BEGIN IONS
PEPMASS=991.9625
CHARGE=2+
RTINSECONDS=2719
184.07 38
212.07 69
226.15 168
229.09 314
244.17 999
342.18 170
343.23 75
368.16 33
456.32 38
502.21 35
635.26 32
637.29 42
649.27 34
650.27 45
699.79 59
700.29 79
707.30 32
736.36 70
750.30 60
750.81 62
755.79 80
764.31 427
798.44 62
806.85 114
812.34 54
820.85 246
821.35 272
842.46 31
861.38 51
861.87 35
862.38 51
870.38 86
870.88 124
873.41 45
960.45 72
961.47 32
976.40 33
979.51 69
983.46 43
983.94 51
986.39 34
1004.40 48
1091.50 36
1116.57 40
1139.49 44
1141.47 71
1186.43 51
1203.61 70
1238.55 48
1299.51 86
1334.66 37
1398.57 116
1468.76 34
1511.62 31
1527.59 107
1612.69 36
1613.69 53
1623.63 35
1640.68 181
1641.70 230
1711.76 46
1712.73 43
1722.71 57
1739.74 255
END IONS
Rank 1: NNIC(+57.02)FMSHHQEELVPK 0.99
PTMs: carbamidomethylation on C4 | Formula: C85H131N25O26S2 | Monoisotopic mass: 1981.9139 Da | Mass error: -1.7 ppm | Bond coverage: 13 of 15 | Protein: Solute carrier family 2, facilitated glucose transporter member 12 (SLC2A12, Q8TD20) | Position in protein: 572-587 | Taxon: Homo sapiens | Neutral mass: 1981.910 Da
Interpreted peaks: 244.17 is y2; 343.23 is y3; 456.32 is y4; 842.46 is y7; 979.51 is y8; 1116.57 is y9; 1203.61 is y10; 1334.66 is y11; 229.09 is b2; 342.18 is b3; 502.21 is b4; 649.27 is b5; 1004.40 is b8; 1141.47 is b9; 635.26 is b10^2; 1398.57 is b11; 699.79 is b11^2; 1527.59 is b12; 764.31 is b12^2; 1640.68 is b13; 820.85 is b13^2; 1739.74 is b14; 870.38 is b14^2; 226.15 is y2-H2O; 212.07 is b2-NH3; 986.39 is b8-H2O; 755.79 is b12-NH3^2; 812.34 is b13-NH3^2; 1722.71 is b14-NH3; 861.38 is b14-H2O^2; 861.87 is b14-NH3^2; 1612.69 is a13; 1711.76 is a14; 983.46 is precursor-NH3^2; 700.29 is b11^2+i; 821.35 is b13^2+i; 870.88 is b14^2+i; 1613.69 is a13+i

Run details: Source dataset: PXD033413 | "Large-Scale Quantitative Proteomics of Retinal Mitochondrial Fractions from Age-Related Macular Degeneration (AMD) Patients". The biological source of the sample is Homo sapiens. Sample conditions: material: retinal pigment epithelium, organelle-enriched fraction; clinical group: no AMD (Minnesota Grading System stage 1). The peptides result from digestion with trypsin. The peptides were measured on Orbitrap Fusion Lumos.